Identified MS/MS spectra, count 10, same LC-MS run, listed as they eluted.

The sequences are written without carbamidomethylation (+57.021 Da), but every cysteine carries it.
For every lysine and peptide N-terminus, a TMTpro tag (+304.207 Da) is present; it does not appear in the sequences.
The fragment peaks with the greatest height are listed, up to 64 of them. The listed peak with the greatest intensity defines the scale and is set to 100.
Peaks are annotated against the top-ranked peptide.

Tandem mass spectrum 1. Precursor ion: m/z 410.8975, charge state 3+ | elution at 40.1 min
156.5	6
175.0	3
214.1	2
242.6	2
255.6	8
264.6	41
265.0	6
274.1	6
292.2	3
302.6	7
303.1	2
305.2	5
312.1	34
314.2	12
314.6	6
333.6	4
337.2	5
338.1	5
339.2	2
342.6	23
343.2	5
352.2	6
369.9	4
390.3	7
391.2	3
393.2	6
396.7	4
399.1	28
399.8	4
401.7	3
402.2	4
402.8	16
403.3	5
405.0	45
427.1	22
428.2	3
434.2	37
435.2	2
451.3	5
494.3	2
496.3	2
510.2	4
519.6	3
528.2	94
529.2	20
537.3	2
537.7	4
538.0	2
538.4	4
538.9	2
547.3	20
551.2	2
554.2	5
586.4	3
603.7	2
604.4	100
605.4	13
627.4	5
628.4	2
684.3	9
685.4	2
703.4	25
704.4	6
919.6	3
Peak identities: 175.0 (y1) | 312.1 (y2) | 427.1 (y3) | 528.2 (y4) | 264.6 (y4^2) | 627.4 (y5) | 314.2 (y5^2) | 684.3 (y6) | 342.6 (y6^2) | 399.1 (y7^2) | 434.2 (b1) | 547.3 (b2) | 604.4 (b3) | 703.4 (b4) | 352.2 (b4^2) | 402.8 (b5^2) | 919.6 (b6) | 405.0 (parent-H2O^3) | 428.2 (y3 iso1) | 435.2 (b1 iso1) | 529.2 (y4 iso1) | 605.4 (b3 iso1) | 628.4 (y5 iso1) | 704.4 (b4 iso1)
Call: ELGVTDHR (confidence 99%)

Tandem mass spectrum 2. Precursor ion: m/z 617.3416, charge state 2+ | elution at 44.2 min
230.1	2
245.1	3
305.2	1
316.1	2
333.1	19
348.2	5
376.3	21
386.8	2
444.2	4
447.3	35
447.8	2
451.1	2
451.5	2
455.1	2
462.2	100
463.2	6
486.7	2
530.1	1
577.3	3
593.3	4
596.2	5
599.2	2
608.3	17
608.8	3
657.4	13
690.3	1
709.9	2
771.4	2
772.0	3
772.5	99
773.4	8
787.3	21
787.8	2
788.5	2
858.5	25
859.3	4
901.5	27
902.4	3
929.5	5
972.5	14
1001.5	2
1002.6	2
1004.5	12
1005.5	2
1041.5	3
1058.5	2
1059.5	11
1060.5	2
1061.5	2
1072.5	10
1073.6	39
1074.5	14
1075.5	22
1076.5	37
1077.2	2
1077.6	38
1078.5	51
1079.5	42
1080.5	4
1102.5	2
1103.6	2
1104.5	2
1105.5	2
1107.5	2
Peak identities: 333.1 (y3) | 462.2 (y4) | 577.3 (y5) | 787.3 (y7) | 858.5 (y8) | 376.3 (b1) | 447.3 (b2) | 657.4 (b4) | 772.5 (b5) | 901.5 (b6) | 972.5 (b7) | 1059.5 (b8) | 245.1 (y2-NH3) | 444.2 (y4-H2O) | 1041.5 (b8-H2O) | 348.2 (a1) | 608.3 (parent-H2O^2) | 463.2 (y4 iso1) | 773.4 (b5 iso1) | 902.4 (b6 iso1) | 1060.5 (b8 iso1)
Call: AAPLDEASR (confidence 99%)

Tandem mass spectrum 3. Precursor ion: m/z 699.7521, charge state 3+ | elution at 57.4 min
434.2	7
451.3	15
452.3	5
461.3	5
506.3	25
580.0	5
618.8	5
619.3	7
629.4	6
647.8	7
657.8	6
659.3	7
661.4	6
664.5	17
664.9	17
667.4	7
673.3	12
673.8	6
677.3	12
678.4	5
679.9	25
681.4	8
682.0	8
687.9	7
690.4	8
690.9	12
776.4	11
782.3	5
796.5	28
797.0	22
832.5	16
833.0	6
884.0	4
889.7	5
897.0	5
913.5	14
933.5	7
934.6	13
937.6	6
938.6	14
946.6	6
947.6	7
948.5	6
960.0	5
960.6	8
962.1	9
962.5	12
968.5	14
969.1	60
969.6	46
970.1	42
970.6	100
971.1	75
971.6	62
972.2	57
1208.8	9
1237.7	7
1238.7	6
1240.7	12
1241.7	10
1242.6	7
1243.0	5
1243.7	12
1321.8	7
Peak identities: 506.3 (y4) | 938.6 (y5) | 1208.8 (y8) | 1321.8 (y9) | 661.4 (y9^2) | 832.5 (y13^2) | 434.2 (b1) | 677.3 (b4) | 776.4 (b5) | 889.7 (b6) | 946.6 (b7) | 796.5 (b10^2) | 913.5 (b12^2) | 962.5 (b13^2) | 659.3 (b4-H2O) | 678.4 (b4 iso1)
Call: ETAAVLGNVKPHPR (confidence 90%)

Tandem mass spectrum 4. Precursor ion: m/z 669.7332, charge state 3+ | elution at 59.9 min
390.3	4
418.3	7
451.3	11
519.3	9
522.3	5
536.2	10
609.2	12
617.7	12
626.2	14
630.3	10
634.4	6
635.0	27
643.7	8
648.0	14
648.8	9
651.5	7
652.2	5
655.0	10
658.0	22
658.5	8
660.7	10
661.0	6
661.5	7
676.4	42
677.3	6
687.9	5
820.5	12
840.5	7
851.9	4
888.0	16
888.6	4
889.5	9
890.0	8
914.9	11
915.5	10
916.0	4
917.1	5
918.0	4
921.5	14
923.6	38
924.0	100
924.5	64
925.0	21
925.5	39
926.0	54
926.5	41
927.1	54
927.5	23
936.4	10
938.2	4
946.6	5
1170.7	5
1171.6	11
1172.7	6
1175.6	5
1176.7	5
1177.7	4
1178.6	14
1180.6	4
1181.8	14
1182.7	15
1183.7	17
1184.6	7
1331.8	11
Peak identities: 451.3 (y1) | 676.4 (y3) | 687.9 (y9^2) | 946.6 (b7) | 609.2 (b9^2) | 1331.8 (b10) | 658.5 (y3-H2O) | 677.3 (y3 iso1)
Call: GGTLTVLNRDPQK (confidence 90%)

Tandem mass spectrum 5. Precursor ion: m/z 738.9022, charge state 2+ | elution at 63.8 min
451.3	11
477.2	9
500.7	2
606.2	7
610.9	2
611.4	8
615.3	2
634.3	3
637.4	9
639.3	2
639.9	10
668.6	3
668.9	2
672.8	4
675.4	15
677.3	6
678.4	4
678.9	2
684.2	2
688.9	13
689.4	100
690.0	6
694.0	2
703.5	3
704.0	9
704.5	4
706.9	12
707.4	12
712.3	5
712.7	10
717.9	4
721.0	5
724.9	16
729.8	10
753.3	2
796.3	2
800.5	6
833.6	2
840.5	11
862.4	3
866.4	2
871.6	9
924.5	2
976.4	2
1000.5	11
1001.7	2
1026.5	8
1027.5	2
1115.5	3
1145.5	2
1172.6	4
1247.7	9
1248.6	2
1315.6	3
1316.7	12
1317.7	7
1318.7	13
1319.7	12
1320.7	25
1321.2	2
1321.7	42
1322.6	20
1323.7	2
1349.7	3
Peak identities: 451.3 (y1) | 637.4 (y2) | 800.5 (y3) | 871.6 (y4) | 1000.5 (y5) | 1115.5 (y6) | 477.2 (b2) | 606.2 (b3) | 677.3 (b4) | 840.5 (b5) | 1026.5 (b6) | 729.8 (parent-H2O^2) | 1027.5 (b6 iso1)
Call: GDEAYWK (confidence 90%)

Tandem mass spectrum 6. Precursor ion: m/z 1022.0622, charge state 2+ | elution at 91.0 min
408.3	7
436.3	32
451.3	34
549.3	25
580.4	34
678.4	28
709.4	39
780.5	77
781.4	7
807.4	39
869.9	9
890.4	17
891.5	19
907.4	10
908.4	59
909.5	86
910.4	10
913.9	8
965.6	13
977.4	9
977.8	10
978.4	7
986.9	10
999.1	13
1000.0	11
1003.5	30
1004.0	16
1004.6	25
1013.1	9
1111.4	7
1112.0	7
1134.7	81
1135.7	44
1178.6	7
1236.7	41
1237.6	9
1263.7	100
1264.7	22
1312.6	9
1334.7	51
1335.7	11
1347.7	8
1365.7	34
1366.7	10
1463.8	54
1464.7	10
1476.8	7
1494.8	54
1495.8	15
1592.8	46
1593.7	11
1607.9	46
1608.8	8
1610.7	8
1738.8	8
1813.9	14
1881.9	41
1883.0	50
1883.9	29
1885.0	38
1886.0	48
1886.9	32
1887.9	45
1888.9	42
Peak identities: 451.3 (y1) | 580.4 (y2) | 709.4 (y3) | 780.5 (y4) | 909.5 (y5) | 1135.7 (y7) | 1236.7 (y8) | 1365.7 (y9) | 1494.8 (y10) | 1607.9 (y11) | 436.3 (b1) | 549.3 (b2) | 678.4 (b3) | 807.4 (b4) | 908.4 (b5) | 1134.7 (b7) | 1263.7 (b8) | 1334.7 (b9) | 1463.8 (b10) | 1592.8 (b11) | 1347.7 (y9-H2O) | 1476.8 (y10-H2O) | 890.4 (b5-H2O) | 1003.5 (b6-H2O) | 408.3 (a1) | 891.5 (y5-H2O or b5-NH3) | 1013.1 (parent-H2O^2) | 781.4 (y4 iso1) | 910.4 (y5 iso1) | 1237.6 (y8 iso1) | 1264.7 (b8 iso1) | 1335.7 (b9 iso1) | 1366.7 (y9 iso1) | 1464.7 (b10 iso1) | 1495.8 (y10 iso1) | 1593.7 (b11 iso1) | 1608.8 (y11 iso1)
Call: MIEETLLEAEEK (confidence 99%)

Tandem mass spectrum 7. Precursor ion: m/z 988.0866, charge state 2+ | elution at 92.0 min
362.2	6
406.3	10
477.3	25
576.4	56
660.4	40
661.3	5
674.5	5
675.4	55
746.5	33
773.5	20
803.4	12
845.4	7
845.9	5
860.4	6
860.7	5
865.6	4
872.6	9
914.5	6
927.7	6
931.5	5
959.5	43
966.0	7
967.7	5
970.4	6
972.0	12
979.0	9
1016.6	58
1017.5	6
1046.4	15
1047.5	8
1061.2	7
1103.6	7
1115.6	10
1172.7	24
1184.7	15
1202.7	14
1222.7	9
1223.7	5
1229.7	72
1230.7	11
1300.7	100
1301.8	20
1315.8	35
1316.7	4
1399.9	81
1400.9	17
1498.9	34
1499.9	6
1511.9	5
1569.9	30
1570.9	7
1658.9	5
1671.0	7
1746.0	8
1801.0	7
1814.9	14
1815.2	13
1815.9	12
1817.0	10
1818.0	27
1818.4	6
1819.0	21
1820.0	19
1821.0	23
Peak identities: 660.4 (y6) | 773.5 (y7) | 872.6 (y8) | 1016.6 (y10) | 1115.6 (y11) | 1172.7 (y12) | 1229.7 (y13) | 1300.7 (y14) | 1399.9 (y15) | 1498.9 (y16) | 1569.9 (y17) | 406.3 (b1) | 477.3 (b2) | 576.4 (b3) | 675.4 (b4) | 746.5 (b5) | 803.4 (b6) | 860.4 (b7) | 1103.6 (b10) | 1202.7 (b11) | 1315.8 (b12) | 1511.9 (b14) | 1658.9 (b15) | 1801.0 (b17) | 1184.7 (b11-H2O) | 931.5 (a8) | 959.5 (y9 or b8) | 979.0 (parent-H2O^2) | 661.3 (y6 iso1) | 1017.5 (y10 iso1) | 1230.7 (y13 iso1) | 1301.8 (y14 iso1) | 1316.7 (b12 iso1) | 1400.9 (y15 iso1) | 1499.9 (y16 iso1) | 1570.9 (y17 iso1)
Call: TAVVAGGVGSVLPVFAAR (confidence 99%)

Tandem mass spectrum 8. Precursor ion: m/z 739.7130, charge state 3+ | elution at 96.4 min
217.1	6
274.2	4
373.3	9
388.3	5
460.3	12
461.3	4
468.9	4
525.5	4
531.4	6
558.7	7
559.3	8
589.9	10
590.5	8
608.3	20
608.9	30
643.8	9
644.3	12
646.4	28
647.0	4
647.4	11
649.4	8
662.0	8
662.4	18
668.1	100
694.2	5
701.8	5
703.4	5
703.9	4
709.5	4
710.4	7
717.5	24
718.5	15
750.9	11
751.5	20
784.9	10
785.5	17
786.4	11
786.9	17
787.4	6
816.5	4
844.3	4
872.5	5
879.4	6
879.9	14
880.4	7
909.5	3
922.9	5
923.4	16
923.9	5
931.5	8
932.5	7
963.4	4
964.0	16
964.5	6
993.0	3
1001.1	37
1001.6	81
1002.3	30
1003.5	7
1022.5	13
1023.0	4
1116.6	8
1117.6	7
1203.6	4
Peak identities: 274.2 (y2) | 373.3 (y3) | 460.3 (y4) | 531.4 (y5) | 646.4 (y6) | 717.5 (y7) | 816.5 (y8) | 931.5 (y9) | 709.5 (b3) | 872.5 (b4) | 1116.6 (b6) | 608.3 (b7^2) | 644.3 (b8^2) | 750.9 (b10^2) | 923.4 (b14^2) | 461.3 (y4 iso1) | 718.5 (y7 iso1)
Call: WFAYDEVADVADASVVR (confidence 90%)

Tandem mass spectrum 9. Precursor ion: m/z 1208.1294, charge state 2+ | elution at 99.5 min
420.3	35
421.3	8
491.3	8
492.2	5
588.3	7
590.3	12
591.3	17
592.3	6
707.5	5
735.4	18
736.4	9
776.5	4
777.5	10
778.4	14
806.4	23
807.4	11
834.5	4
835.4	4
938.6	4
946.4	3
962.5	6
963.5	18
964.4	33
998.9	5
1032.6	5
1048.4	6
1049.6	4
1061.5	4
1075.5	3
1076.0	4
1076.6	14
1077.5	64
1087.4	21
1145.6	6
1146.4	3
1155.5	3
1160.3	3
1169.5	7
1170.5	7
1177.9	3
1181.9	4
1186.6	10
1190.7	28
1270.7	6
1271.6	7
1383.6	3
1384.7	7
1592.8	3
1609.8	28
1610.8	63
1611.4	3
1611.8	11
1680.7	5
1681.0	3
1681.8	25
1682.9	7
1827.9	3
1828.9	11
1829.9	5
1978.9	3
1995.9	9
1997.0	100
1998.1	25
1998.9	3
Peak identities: 938.6 (y8) | 1169.5 (y11) | 1270.7 (y12) | 1383.6 (y13) | 1609.8 (y15) | 1827.9 (y17) | 1995.9 (y19) | 420.3 (b1) | 588.3 (b3) | 735.4 (b4) | 806.4 (b5) | 1032.6 (b7) | 1145.6 (b8) | 1592.8 (y15-NH3) | 1978.9 (y19-NH3) | 707.5 (a4) | 778.4 (a5) | 421.3 (b1 iso1) | 736.4 (b4 iso1) | 807.4 (b5 iso1) | 1170.5 (y11 iso1)
Call: DPAFAPELTGSSGPFTIFTR (confidence 90%)

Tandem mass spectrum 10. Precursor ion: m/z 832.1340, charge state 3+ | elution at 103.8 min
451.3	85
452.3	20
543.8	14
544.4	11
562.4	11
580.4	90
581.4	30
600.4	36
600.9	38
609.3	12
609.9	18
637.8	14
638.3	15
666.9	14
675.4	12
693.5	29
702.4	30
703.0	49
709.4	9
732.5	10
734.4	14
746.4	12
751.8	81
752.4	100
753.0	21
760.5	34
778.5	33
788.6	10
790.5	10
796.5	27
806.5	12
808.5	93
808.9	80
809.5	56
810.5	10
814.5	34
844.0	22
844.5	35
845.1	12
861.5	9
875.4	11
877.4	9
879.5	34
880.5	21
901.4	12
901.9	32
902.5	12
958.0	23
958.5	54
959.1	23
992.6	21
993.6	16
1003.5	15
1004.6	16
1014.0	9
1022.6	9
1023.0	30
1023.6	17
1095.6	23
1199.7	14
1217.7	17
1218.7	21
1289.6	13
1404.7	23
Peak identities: 451.3 (y1) | 580.4 (y2) | 879.5 (y5) | 992.6 (y6) | 675.4 (b4) | 1003.5 (b8) | 1217.7 (b10) | 609.3 (b10^2) | 637.8 (b11^2) | 702.4 (b12^2) | 752.4 (b13^2) | 808.9 (b14^2) | 844.0 (b15^2) | 901.9 (b16^2) | 958.0 (b17^2) | 1023.0 (b18^2) | 562.4 (y2-H2O) | 790.5 (y4-H2O) | 861.5 (y5-H2O) | 543.8 (b9-H2O^2) | 1199.7 (b10-H2O) | 600.4 (b10-H2O^2) | 693.5 (y3 or b12-H2O^2) | 746.4 (b5 or y11^2) | 875.4 (b6 or y14^2) | 452.3 (y1 iso1) | 581.4 (y2 iso1) | 880.5 (y5 iso1) | 993.6 (y6 iso1)
Call: AEVAAEGATLGEVIADLEK (confidence 99%)

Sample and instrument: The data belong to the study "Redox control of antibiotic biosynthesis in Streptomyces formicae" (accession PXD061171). Derived from Streptomyces formicae. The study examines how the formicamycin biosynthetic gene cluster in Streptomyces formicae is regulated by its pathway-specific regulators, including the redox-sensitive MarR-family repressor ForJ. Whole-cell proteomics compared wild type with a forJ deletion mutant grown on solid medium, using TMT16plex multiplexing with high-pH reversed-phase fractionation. Conditions of this sample: material: whole-cell biomass; medium: SFM agar; time: 5 days growth. Proteolytic enzyme: trypsin. The instrument in this experiment was Orbitrap Eclipse; ions were fragmented by CID. Low-resolution MS/MS; allow 0.5 m/z on fragment masses.